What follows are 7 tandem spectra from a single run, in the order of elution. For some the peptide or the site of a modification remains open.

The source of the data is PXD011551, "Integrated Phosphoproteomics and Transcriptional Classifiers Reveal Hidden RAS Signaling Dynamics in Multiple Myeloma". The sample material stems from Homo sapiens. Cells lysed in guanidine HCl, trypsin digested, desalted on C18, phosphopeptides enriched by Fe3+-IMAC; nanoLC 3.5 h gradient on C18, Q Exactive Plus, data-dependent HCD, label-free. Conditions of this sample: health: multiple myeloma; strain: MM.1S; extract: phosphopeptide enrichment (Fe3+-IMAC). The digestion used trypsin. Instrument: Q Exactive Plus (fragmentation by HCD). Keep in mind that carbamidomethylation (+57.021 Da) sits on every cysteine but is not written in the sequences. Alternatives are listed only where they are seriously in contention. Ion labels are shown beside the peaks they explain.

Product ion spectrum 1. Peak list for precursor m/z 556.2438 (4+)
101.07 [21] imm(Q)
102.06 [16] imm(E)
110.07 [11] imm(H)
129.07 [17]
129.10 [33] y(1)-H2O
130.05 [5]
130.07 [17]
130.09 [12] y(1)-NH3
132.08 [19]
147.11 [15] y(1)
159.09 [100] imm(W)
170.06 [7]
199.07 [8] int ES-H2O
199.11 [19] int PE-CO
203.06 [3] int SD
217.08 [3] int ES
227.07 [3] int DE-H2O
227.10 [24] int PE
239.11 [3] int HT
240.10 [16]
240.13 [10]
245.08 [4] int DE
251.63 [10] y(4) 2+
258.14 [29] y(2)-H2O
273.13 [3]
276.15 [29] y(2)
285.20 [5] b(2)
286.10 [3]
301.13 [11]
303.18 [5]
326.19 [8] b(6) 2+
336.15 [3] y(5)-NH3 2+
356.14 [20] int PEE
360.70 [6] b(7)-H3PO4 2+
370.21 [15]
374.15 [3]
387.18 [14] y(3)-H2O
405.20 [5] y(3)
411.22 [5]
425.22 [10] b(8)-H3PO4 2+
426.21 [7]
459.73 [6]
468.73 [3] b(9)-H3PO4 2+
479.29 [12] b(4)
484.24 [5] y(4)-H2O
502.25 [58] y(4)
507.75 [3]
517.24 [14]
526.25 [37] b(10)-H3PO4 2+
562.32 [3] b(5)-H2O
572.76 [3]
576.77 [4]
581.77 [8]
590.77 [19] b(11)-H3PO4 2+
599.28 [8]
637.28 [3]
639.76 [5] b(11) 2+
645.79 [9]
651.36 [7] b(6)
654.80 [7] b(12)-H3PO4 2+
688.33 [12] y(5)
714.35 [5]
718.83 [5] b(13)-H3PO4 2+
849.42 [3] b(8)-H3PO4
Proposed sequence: KRGHTAS(ph)ESDEQQWPEEK (confidence 95%)
Calculated monoisotopic mass: 2220.9437 Da; Residues the ladder does not order: K1-R2, G3-H4, T5-A6, S7-E11

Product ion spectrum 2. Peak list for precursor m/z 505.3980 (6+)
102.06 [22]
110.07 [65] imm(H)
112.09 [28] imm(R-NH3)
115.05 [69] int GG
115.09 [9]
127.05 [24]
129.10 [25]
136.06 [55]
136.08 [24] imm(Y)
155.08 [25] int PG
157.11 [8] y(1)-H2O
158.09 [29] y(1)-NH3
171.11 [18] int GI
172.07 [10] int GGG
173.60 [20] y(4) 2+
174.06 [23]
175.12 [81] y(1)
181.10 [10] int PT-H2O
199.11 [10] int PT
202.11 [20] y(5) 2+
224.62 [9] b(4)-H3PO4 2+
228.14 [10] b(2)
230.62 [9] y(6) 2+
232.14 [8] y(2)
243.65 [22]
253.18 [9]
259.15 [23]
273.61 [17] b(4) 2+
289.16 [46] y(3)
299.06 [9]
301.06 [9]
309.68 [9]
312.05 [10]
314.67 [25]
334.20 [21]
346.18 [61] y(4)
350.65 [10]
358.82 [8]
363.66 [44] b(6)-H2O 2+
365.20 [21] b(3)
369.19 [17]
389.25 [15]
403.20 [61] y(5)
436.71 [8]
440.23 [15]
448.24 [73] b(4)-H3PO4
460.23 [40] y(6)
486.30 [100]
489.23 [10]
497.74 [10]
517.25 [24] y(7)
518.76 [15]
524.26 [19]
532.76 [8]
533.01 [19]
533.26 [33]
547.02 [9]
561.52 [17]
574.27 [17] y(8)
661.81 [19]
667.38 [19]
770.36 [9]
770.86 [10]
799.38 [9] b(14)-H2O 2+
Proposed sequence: RAHT(ph)PTPGIYMGRPTHSGGGGGGGGGGGGGGGGR (confidence 85%)
Calculated monoisotopic mass: 3026.3427 Da; Residues the ladder does not order: R1-A2, P5-G26

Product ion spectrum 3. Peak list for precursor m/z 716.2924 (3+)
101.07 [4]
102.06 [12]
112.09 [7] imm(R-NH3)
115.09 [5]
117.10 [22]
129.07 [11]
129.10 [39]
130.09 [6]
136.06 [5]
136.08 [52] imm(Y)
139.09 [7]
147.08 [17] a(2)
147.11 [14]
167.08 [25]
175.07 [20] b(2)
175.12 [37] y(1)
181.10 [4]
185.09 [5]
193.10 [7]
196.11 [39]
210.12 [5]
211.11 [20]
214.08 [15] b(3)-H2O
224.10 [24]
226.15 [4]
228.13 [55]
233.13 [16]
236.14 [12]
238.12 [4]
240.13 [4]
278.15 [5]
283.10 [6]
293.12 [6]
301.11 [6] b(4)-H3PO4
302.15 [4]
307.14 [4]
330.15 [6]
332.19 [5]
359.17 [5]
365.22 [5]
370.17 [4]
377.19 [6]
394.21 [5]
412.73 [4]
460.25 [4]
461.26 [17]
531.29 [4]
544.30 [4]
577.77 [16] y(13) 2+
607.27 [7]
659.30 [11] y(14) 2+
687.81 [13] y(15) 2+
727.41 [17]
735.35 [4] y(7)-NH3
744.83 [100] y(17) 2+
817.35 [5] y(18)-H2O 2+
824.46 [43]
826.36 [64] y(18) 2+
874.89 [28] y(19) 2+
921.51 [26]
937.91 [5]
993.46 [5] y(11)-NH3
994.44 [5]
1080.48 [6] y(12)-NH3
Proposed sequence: SSGS(ph)PYGGGYGSGGGSGGYGSRR (confidence 90%)
Calculated monoisotopic mass: 2145.8501 Da; Residues the ladder does not order: G3-S4, G11-R22

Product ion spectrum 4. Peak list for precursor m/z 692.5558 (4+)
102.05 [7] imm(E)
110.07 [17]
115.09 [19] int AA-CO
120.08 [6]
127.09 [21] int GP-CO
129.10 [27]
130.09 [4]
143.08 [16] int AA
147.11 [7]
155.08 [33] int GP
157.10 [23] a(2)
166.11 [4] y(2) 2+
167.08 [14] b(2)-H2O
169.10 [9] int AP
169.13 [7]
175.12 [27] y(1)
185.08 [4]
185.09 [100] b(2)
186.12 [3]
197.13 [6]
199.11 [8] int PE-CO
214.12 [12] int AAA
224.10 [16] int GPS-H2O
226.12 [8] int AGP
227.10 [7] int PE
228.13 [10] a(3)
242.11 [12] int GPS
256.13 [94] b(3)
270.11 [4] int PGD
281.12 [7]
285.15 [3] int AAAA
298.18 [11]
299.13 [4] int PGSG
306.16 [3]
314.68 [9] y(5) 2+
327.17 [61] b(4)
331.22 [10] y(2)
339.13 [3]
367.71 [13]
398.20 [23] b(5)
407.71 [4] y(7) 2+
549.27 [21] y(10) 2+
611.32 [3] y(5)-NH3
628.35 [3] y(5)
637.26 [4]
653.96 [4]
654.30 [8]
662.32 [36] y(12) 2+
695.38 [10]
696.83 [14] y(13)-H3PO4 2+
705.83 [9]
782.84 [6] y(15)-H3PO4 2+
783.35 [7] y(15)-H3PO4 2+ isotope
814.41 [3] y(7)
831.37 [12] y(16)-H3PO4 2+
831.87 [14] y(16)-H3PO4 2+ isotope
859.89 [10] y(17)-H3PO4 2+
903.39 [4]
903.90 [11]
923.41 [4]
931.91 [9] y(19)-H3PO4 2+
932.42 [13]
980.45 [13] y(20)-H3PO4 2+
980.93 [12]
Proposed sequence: (ac)-AAAAAAGPSPGSGPGDS(ph)PEGPEGEAPERR (confidence 99%)
Calculated monoisotopic mass: 2766.1882 Da; Residues the ladder does not order: A1-A2, A6-S17, P18-E19, G20-E22, G23-E24, A25-E27

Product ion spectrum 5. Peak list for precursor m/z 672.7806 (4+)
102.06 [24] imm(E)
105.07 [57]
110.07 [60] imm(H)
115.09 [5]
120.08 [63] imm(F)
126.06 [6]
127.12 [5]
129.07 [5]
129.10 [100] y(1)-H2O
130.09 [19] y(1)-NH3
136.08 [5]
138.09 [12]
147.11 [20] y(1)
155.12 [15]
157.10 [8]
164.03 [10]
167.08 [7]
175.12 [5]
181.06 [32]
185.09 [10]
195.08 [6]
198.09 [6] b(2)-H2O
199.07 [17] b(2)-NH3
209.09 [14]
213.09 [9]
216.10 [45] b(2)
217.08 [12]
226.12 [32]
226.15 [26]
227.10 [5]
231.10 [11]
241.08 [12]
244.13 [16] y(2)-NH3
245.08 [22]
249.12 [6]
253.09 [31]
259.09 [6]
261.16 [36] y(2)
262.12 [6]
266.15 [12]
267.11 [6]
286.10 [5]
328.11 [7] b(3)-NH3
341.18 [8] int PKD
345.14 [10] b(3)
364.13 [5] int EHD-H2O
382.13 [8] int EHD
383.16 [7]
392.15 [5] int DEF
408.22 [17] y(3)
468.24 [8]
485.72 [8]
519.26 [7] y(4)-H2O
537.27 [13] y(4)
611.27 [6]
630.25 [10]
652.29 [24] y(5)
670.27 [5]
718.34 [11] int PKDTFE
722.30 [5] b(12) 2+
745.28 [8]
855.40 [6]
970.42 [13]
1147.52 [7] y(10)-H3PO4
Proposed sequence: SQEEPKDTFEHDPSES(ph)IDEFNK (confidence 50%); or SQEEPKDTFEHDPS(ph)ESIDEFNK (confidence 35%)

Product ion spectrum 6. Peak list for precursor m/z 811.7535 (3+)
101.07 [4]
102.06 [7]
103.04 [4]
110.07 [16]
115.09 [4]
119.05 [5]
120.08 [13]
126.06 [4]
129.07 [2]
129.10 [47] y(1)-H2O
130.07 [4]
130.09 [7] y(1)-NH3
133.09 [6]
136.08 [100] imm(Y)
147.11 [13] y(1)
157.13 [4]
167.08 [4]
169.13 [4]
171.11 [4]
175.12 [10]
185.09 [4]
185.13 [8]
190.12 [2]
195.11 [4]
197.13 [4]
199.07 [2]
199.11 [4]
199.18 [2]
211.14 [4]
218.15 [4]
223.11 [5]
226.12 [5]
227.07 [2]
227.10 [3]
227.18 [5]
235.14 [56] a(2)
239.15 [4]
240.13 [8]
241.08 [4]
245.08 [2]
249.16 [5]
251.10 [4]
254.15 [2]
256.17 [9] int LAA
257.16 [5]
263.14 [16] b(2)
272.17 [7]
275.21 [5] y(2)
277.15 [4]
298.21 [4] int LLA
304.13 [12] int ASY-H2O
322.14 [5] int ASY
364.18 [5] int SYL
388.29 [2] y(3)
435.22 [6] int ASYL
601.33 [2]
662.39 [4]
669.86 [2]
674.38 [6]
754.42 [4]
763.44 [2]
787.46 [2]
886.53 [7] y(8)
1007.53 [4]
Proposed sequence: YVASYLLAALGGNSS(ph)PSAKDIKK (confidence 45%); or YVASYLLAALGGNS(ph)SPSAKDIKK (confidence 15%)

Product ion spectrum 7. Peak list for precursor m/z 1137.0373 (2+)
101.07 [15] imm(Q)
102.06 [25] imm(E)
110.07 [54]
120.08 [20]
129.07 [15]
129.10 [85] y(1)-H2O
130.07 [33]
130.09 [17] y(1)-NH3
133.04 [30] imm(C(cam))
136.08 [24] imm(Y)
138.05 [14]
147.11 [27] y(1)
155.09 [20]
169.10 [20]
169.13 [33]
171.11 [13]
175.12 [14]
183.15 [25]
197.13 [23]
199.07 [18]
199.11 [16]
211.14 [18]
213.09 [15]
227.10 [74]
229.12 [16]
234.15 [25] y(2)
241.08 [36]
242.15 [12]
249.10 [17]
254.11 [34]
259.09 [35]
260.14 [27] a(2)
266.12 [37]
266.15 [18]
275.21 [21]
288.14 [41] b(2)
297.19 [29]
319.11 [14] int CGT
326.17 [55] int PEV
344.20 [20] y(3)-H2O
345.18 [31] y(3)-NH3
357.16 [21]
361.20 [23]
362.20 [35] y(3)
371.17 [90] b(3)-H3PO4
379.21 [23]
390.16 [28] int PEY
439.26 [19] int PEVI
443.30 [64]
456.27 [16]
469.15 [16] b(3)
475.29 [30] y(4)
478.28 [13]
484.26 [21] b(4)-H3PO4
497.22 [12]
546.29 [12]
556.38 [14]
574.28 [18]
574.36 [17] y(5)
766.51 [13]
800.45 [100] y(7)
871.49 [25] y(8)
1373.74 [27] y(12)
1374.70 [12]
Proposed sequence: TWT(ph)LCGTPEYLAPEVIQSK (confidence 90%); or TWTLCGT(ph)PEYLAPEVIQSK (confidence 5%)
Calculated monoisotopic mass: 2272.0487 Da; Residues the ladder does not order: T1-W2, L4-T7, P8-L11, P13-E14